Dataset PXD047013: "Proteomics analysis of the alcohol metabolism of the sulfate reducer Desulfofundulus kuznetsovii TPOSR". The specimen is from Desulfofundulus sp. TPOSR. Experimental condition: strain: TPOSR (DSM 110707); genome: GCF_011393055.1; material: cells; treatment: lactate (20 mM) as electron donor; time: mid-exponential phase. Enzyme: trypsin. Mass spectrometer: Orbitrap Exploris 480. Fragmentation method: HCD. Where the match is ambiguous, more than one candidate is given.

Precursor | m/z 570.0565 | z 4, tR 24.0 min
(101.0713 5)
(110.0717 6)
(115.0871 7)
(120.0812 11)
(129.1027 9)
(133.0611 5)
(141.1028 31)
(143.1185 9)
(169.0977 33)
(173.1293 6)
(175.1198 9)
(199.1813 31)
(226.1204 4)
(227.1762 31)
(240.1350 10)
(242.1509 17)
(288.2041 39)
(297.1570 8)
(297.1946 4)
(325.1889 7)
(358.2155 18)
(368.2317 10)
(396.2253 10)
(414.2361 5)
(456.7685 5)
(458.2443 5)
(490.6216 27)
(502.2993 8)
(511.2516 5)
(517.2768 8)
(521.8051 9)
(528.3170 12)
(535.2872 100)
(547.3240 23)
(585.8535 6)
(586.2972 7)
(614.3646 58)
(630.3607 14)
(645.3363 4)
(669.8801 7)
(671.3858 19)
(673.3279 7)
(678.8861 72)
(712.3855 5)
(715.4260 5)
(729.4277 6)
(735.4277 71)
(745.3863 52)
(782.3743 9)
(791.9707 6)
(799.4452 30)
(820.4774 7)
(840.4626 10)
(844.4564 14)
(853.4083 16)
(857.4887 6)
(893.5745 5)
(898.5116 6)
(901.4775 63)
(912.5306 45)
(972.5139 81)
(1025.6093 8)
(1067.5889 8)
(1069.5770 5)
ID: AATTGHLVLSSLHTNDAAGALTR
How sure: 60%
Not ruled out: none
Peak assignments:
| m/z | ion |
|---|---|
| 175.1198 | y1 |
| 115.0871 | a2 |
| 110.0717 | imm(H) |
| 712.3855 | y21+++ |
| 226.1204 | b3-H2O |